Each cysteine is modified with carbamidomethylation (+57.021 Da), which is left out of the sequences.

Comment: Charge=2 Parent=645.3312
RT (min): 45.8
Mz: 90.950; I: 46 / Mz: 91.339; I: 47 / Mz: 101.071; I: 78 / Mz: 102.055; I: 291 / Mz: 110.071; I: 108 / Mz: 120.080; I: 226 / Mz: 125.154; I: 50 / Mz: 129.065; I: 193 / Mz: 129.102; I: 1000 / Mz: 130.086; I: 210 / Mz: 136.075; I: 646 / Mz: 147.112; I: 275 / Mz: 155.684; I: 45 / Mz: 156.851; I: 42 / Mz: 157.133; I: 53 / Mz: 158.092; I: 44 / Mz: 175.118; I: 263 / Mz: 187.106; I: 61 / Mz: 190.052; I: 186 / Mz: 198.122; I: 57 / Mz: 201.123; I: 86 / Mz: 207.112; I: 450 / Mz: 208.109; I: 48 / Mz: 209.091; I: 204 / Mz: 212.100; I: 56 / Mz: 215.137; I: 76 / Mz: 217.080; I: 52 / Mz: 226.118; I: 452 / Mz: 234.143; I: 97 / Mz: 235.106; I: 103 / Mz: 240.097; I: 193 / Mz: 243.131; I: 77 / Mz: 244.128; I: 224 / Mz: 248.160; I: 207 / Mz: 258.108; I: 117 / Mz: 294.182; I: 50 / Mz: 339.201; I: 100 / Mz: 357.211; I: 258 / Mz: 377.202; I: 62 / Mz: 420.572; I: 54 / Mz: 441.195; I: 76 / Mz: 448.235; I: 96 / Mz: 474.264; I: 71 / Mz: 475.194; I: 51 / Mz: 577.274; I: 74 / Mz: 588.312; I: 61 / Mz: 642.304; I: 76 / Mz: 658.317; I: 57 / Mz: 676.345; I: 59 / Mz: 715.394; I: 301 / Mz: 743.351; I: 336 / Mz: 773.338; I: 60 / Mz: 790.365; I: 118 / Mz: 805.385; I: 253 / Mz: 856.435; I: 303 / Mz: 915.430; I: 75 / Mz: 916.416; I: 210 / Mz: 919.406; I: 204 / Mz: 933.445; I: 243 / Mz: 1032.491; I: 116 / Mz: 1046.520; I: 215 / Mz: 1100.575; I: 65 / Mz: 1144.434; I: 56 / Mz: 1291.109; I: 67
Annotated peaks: 147.112 y1 +K | 248.160 y2 +T | 377.202 y3 +E | 448.235 y4 +A | 577.274 y5 +E | 676.345 y6 +V | 805.385 y7 +E | 933.445 y8 +Q | 1046.520 y9 +I | 244.128 b2 +DK | 357.211 b3 +I | 129.102 y1-H2O | 130.086 y1-NH3 | 915.430 y8-H2O | 916.416 y8-NH3 | 226.118 b2-H2O | 339.201 b3-H2O | 101.071 immonium Q | 102.055 immonium E
Call: DKIQEVEAETK - 0.99
Elemental formula: C54H92N14O22; Calculated monoisotopic mass: 1288.6511 Da; Mass error: -2.5 ppm; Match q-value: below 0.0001; Measured neutral mass: 1288.648 Da; Order not fixed by the main ion series: D1-K2

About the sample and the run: The specimen is from Mytilus edulis. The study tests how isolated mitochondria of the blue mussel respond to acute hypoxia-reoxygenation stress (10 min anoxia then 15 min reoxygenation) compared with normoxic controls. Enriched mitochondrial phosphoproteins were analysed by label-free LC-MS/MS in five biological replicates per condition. Conditions of this sample: material: digestive gland mitochondria; extract: phosphoprotein enrichment; treatment: normoxic control. Proteins were subjected to digestion with trypsin. Mass spectrometer used: Q Exactive.